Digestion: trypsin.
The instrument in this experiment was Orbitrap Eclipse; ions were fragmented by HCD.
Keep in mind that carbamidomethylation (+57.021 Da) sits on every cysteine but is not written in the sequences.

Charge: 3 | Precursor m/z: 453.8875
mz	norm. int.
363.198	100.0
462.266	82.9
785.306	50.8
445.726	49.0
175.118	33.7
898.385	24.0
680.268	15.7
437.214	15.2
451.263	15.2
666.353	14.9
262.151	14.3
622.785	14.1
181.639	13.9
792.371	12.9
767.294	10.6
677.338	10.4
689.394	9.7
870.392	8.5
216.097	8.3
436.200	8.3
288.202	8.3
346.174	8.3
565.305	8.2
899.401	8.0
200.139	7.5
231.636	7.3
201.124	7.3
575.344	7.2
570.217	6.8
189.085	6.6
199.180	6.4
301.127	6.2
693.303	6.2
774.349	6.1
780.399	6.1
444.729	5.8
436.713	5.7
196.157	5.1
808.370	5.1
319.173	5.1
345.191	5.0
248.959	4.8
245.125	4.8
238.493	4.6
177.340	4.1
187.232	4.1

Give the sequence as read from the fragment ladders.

Given a precursor m/z of 453.8875 and a charge of 3+, the neutral mass equals 1358.641 Da.

y series | from C-terminus | start H2O + H+ (19.018):
y1 175.118: +156.100 = R
y2 262.151: +87.033 = S
y3 363.198: +101.047 = T
y4 462.266: +99.068 = V
y5 575.344: +113.078 = L/I
y? 689.394: +114.050 = perhaps N, or G + G
What is left from the last y ion to MH+: 670.25 = a gap, left open

b ladder (N-terminus first), start = proton (1.007):
b2 189.085: +188.078 = a gap, perhaps G + M, or S + T
b? 570.217: +381.132 = a gap, left open
b? 785.306: +215.089 = a gap, perhaps N + T, or Q + S
b? 898.385: +113.079 = L/I

Given the precursor mass, the b ion at 570.217 and the y ion at 689.394 break bonds that are 101.04 apart: T

These steps get as far as [188.078][381.132]T[114.050]LVTSR, leaving the gaps open. Leu and Ile weigh the same, so both are written L.

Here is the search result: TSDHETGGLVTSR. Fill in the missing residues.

188.078 Da is TS, whose residues add up to 188.080.
381.132 Da is DHE, whose residues add up to 381.128.
114.050 Da is GG, whose residues add up to 114.043.
Whole peptide: calculated 1358.643 Da, measured 1358.641.

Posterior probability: 99%
Fragment matches: 363.198 is y3; 462.266 is y4; 785.306 is b8; 175.118 is y1; 898.385 is b9; 262.151 is y2; 767.294 is b8-H2O; 689.394 is y7; 870.392 is a9; 216.097 is int TGG; 346.174 is y3-NH3; 231.636 is y4++; 201.124 is int VT; 575.344 is y5; 570.217 is b5; 189.085 is b2; 345.191 is y3-H2O; 245.125 is y2-NH3